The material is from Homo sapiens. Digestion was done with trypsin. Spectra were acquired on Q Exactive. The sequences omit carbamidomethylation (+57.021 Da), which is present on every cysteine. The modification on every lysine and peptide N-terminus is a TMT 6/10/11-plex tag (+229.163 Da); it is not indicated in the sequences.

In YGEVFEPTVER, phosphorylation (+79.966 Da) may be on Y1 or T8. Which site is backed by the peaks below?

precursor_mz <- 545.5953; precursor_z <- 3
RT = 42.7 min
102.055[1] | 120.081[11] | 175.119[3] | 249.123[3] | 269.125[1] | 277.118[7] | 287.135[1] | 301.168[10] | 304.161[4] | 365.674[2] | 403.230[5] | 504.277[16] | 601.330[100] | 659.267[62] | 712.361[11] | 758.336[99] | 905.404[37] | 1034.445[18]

So it is Y1: Y(+79.97)GEVFEPTVER. For y5 at 601.330, b3 at 659.267 and b4 at 758.336, Y1 gives a match and placement on T8 gives none.

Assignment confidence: very high, 99%
Peaks accounted for:
601.330: y5
758.336: b4
659.267: b3
905.404: b5
1034.445: b6
504.277: y4
120.081: imm. F
712.361: y6-H2O
301.168: y5^2
277.118: int(FE)
403.230: y3
304.161: y2
175.119: y1
249.123: int(FE-CO)
287.135: y2-NH3
102.055: imm. E